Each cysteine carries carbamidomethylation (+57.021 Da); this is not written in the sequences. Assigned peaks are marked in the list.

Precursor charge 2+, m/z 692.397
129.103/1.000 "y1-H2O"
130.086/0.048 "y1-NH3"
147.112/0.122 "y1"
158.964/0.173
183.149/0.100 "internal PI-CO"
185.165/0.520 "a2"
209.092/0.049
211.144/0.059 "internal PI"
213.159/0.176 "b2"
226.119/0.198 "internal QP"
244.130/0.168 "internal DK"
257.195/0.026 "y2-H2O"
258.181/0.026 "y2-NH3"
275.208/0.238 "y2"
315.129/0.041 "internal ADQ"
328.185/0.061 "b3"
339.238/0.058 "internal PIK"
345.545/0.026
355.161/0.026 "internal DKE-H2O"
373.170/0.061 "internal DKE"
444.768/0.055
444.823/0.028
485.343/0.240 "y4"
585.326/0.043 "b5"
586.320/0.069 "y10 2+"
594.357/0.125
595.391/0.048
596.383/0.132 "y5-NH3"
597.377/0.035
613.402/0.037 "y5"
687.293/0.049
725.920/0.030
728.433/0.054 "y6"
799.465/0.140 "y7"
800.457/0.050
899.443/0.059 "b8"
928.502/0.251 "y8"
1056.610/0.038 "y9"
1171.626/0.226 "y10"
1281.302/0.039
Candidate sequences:
* IVDKEADQPIKK (prob. 99%)
Modifications: none
Cleavages seen: 9 of 11
Measured neutral mass: 1382.779 Da

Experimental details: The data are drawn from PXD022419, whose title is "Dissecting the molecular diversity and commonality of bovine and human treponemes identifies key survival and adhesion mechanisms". The sample: material: cell pellet. Proteolysis: trypsin. The instrument used was Q Exactive.